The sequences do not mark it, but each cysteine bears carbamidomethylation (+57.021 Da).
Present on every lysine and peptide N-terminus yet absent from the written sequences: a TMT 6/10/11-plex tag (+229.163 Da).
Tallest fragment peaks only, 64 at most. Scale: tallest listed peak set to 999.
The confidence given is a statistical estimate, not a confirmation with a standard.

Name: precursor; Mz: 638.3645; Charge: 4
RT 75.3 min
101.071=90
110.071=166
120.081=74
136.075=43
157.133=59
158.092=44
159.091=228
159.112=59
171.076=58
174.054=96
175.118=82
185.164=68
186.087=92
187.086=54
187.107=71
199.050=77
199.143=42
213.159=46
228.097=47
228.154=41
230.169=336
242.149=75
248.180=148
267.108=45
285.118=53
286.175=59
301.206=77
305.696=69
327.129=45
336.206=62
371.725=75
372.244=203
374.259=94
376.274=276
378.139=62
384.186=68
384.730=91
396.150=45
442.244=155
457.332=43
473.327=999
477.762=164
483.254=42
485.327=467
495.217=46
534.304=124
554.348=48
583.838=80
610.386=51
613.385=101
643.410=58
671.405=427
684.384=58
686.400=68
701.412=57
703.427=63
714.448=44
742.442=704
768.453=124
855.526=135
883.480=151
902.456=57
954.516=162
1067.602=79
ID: AALWALQGGTSVVIAN[Deamidated]GTHPK, very strong
Intensity explained: 76% | Bonds covered: 14 of 20 | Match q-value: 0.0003 | Protein match: Delta-1-pyrroline-5-carboxylate synthase (Aldh18a1, Q9Z110) | Protein positions: 314-334 | Taxon: Mus musculus | Observed mass: 2549.429 Da
Fragment annotation:
101.071=90 = Q immonium
110.071=166 = H immonium
120.081=74 = n/a
136.075=43 = n/a
157.133=59 = n/a
158.092=44 = QG-CO internal
159.091=228 = W immonium
159.112=59 = SV-CO internal
171.076=58 = n/a
174.054=96 = n/a
175.118=82 = n/a
185.164=68 = VI-CO internal
186.087=92 = QG internal
187.086=54 = n/a
187.107=71 = SV internal
199.050=77 = n/a
199.143=42 = VV internal
213.159=46 = VI internal
228.097=47 = n/a
228.154=41 = n/a
230.169=336 = cleaved tag
242.149=75 = LQ internal
248.180=148 = n/a
267.108=45 = n/a
285.118=53 = n/a
286.175=59 = SVV internal
301.206=77 = b1+
305.696=69 = y3++
327.129=45 = n/a
336.206=62 = n/a
371.725=75 = n/a
372.244=203 = b2+
374.259=94 = n/a
376.274=276 = y1+
378.139=62 = n/a
384.186=68 = n/a
384.730=91 = y5++
396.150=45 = n/a
442.244=155 = y6++
457.332=43 = a3+
473.327=999 = y2+
477.762=164 = y7++
483.254=42 = n/a
485.327=467 = b3+
495.217=46 = n/a
534.304=124 = y8++
554.348=48 = n/a
583.838=80 = y9++
610.386=51 = y3+
613.385=101 = n/a
643.410=58 = a4+
671.405=427 = b4+
684.384=58 = n/a
686.400=68 = n/a
701.412=57 = n/a
703.427=63 = n/a
714.448=44 = a5+
742.442=704 = b5+
768.453=124 = y5+
855.526=135 = b6+
883.480=151 = y6+
902.456=57 = n/a
954.516=162 = y7+
1067.602=79 = y8+

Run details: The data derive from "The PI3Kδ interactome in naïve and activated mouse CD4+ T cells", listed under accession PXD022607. Species: Mus musculus. Protease used: trypsin. MS2 spectra: HCD, acquired on Q Exactive Plus.